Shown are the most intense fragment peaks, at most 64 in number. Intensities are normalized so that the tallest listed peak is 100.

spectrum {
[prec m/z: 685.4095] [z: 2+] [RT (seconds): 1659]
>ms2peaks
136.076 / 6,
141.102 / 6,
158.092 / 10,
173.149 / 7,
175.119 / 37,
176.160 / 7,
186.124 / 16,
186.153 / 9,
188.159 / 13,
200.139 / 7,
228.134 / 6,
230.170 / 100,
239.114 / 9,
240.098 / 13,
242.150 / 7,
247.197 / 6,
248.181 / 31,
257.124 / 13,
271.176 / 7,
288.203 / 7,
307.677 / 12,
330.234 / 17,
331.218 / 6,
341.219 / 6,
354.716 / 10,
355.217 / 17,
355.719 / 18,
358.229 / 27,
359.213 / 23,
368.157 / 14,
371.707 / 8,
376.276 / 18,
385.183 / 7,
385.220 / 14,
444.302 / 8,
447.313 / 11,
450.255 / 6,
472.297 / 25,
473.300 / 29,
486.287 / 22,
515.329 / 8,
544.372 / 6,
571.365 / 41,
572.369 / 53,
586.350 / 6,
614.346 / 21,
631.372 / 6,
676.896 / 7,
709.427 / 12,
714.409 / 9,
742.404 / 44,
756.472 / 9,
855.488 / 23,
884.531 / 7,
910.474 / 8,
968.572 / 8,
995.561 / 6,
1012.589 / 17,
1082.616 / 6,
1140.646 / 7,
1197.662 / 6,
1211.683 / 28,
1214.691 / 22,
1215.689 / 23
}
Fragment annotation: 175.119: y1 +R, 288.203: y2 +L, 515.329: y4 +LN, 756.472: y6 +QL, 884.531: y7 +Q, 1012.589: y8 +Q, 358.229: b1 +(tmt)-Q, 486.287: b2 +Q, 614.346: b3 +Q, 742.404: b4 +Q, 855.488: b5 +L, 968.572: b6 +L, 1082.616: b7 +N, 158.092: y1-NH3, 271.176: y2-NH3, 385.220: y3-NH3, 995.561: y8-NH3, 330.234: a1, 586.350: a3, 714.409: a4, 676.896: p-NH3(2+), 341.219: internal LLN, 385.183: internal QQQ, 230.170: tag ion
Sequence: (tmt)-QQQQLLNLR, 99%
Modifications: a TMT 6/10/11-plex tag on the N-terminus
Molecular formula: C56[13C]4H105N18[15N]O17
Monoisotopic mass: 1368.8040 Da
Explained intensity: 43%
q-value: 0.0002
Residues whose order the peaks leave open: none

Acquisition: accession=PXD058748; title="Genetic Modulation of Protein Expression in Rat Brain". Derived from Rattus norvegicus. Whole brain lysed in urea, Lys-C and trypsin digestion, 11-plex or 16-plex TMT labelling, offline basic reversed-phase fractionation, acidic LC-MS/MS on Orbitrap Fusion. Sample conditions: material: whole brain. The digest was prepared with trypsin. MS2 spectra: HCD, acquired on Orbitrap Fusion.